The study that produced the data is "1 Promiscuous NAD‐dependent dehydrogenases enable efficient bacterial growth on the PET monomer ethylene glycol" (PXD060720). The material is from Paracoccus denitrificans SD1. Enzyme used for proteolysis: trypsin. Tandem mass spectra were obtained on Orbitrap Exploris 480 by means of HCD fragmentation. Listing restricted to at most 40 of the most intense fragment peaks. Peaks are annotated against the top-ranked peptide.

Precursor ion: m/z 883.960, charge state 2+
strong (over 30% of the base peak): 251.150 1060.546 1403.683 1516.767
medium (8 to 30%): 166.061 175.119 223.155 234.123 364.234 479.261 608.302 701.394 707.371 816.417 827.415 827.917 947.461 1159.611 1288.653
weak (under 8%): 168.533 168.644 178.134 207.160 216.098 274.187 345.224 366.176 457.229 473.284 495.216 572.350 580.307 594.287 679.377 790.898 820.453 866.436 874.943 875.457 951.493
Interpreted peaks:
y1 +R 175.119
y2 +V 274.187
y3 +A 345.224
y4 +Q 473.284
y5 +V 572.350
y6 +E 701.394
y7 +D 816.417
y8 +M 947.461
y9 +L 1060.546
y10 +V 1159.611
y10++ 580.307
y11 +E 1288.653
y12 +D 1403.683
y13 +I 1516.767
y14++ +H 827.415
b2 +LH 251.150
b3 +I 364.234
b4 +D 479.261
b5 +E 608.302
b6 +V 707.371
b7 +L 820.453
b8 +M 951.493
a2 223.155
a6 679.377
internal HID 366.176
internal IDEV 457.229
internal HIDE 495.216
y14++ M+1 827.917
Candidate: LHIDEVLMDEVQAVR, very strong
Modifications: none | Calculated mass: 1765.9033 Da | Source protein: Signal recognition particle protein (ffh, A1B8V0) | Location: 196-210 | Taxon: Paracoccus denitrificans | Measured neutral mass: 1765.905 Da | Order taken from the database: none